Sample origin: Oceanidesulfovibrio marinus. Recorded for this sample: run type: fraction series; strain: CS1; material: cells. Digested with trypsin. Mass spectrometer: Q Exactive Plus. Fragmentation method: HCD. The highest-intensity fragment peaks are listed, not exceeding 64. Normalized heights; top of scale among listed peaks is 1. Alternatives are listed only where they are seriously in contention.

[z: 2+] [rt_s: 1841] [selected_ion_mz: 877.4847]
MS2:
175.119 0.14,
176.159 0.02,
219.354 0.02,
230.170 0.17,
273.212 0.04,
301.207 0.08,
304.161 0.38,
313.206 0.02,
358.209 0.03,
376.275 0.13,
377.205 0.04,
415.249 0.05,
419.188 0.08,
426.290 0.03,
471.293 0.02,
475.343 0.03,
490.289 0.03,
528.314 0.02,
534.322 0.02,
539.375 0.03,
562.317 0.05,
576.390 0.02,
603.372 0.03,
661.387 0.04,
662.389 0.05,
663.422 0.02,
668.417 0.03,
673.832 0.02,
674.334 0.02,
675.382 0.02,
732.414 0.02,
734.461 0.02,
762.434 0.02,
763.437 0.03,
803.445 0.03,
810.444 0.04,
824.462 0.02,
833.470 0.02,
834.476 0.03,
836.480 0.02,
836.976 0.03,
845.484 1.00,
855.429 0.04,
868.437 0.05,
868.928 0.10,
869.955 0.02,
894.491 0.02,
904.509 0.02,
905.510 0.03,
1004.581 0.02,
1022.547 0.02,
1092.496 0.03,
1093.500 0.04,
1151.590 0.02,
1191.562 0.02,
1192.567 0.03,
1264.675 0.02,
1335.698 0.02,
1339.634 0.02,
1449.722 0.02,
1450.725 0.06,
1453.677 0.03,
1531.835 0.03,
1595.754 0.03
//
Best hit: (tmt)-M(ox)LLEQC(cam)ASTVK(tmt)
P(correct): 90%
Elemental formula: C69[13C]8H134N16[15N]2O23S2 | Error: +1.6 ppm | Explained intensity: 46% | Bond coverage: 10 of 10 | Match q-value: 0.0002 | Measured neutral mass: 1752.955 Da
Explained peaks:
376.275: y1
475.343: y2
576.390: y3
663.422: y4
734.461: y5
894.491: y6
1022.547: y7
1151.590: y8
1264.675: y9
377.205: b1
490.289: b2
603.372: b3
732.414: b4
426.290: b2-CH4SO
539.375: b3-CH4SO
668.417: b4-CH4SO
845.484: parent-CH4SO²⁺
230.170: whole tag